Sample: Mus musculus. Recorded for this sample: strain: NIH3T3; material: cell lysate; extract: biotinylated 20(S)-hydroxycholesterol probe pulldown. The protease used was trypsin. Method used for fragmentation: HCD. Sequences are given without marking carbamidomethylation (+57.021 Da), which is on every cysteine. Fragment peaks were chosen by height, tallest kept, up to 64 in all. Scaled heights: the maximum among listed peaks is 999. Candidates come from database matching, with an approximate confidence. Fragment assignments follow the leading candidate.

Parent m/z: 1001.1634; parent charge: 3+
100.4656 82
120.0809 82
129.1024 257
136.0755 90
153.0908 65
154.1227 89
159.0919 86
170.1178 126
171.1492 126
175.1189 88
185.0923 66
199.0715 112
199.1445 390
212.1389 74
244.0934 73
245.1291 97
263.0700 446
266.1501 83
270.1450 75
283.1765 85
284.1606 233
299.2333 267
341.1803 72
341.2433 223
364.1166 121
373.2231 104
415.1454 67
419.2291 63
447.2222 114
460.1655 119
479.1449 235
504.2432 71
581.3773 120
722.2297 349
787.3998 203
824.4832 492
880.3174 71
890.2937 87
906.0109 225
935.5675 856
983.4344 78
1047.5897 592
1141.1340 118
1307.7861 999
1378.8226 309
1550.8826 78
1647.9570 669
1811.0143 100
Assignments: imm. F 120.0809; imm. Y 136.0755; imm. W 159.0919; y1 175.1189; internal PS 185.0923; b2-CH4SO 199.0715; internal DQ 244.0934; internal PF 245.1291; b2 263.0700; internal PSV-H2O 266.1501; internal PTA 270.1450; internal PSV 284.1606; internal PTAA 341.1803; b3 364.1166; internal PFK 373.2231; b4-CH4SO 415.1454; internal PSVY 447.2222; internal DTDQ 460.1655; b4 479.1449; y5 581.3773; b6 722.2297; y16++ 824.4832; b7-H2O 890.2937; y17++ 906.0109; y9 935.5675; y20++ 1047.5897; y12 1307.7861; y13 1378.8226; y16 1647.9570; y17 1811.0143
Proposed peptide: M[+15.9949]DTDQDWPSVYPTAAPFKPSAVPLPVR, 0.99
Mods: oxidation on M1
Elemental formula: C137H205N33O41S
Error: -0.3 ppm
Matched intensity: 74%
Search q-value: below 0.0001
Protein: Small ribosomal subunit protein mS35 (Mrps35, Q8BJZ4)
Position in protein: 57-83
Organism: Mus musculus
Observed mass: 3000.468 Da
Residues whose order the peaks leave open: M1-D2, Q5-D6, P8-V10, P12-A14, P16-K18, P19-V22, P23-V26